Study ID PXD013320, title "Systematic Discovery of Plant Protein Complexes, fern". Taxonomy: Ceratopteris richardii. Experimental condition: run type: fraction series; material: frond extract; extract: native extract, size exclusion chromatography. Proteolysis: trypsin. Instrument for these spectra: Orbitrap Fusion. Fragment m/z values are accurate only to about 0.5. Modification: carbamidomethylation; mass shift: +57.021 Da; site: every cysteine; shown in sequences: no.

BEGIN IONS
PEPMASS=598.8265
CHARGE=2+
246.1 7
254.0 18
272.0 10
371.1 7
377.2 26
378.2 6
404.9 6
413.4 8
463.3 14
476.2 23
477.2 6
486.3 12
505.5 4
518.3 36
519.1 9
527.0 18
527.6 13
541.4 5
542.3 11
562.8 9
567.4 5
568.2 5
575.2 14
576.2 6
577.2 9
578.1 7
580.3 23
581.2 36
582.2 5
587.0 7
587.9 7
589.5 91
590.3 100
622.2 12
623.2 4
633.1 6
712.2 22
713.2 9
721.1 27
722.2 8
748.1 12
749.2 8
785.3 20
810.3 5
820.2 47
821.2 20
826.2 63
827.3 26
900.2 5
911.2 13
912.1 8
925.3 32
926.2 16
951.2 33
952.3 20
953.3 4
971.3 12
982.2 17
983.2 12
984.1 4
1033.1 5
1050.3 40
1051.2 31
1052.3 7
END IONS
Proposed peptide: [+42.0106]-TQVNHVVMVK
Match confidence: 99%
Modified residues: acetylation on the N-terminus; Molecular formula: C52H89N15O15S; Calculated mass: 1195.6383 Da; Mass error: +0.1 ppm; Matched intensity: 59%; Bond coverage: 9 of 9; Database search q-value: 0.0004; Source protein: Stress-response A/B barrel domain-containing protein (KP509_25G027500, A0A8T2RQQ8); Residues: 2-11; Neutral mass: 1195.638 Da; Stretches of unproven order: none
Identified fragments:
246.1 → y2
254.0 → b2-H2O
272.0 → b2
371.1 → b3
377.2 → y3
378.2 → y3 iso1
463.3 → y8++
476.2 → y4
477.2 → y4 iso1
527.0 → y9++
575.2 → y5
576.2 → y5 iso1
589.5 → prec-H2O++
622.2 → b5
623.2 → b5 iso1
712.2 → y6
713.2 → y6 iso1
721.1 → b6
722.2 → b6 iso1
820.2 → b7
821.2 → b7 iso1
826.2 → y7
827.3 → y7 iso1
925.3 → y8
926.2 → y8 iso1
951.2 → b8
952.3 → b8 iso1
1050.3 → b9
1051.2 → b9 iso1